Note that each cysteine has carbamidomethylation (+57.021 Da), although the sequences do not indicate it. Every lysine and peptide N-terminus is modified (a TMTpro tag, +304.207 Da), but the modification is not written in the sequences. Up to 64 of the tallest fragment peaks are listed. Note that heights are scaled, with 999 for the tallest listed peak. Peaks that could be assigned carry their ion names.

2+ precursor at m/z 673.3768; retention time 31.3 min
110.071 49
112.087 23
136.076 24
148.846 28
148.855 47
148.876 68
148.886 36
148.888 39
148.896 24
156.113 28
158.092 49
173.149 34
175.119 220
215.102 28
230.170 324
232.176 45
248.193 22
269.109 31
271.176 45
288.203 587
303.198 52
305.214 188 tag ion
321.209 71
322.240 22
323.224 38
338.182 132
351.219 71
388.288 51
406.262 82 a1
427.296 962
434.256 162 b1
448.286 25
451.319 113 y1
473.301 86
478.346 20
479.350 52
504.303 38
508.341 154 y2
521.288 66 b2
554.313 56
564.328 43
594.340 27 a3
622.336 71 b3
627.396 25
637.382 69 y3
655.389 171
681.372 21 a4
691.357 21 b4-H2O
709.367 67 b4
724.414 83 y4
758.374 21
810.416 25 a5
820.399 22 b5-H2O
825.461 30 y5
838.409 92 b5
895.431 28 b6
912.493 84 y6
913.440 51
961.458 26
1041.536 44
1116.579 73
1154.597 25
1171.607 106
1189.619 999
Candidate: ESTSEGK
Match confidence: 99%
Modifications: only the fixed ones; Calculated mass: 1344.7382 Da; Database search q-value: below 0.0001; Observed mass: 1344.739 Da; Residues the ladder does not order: none

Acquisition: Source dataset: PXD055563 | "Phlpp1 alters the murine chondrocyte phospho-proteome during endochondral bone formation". The biological source of the sample is Mus musculus. The sample: material: chondrocytes; extract: total protein (unenriched); fraction: 06. Digestion: trypsin. The measurements were made on Orbitrap Fusion Lumos.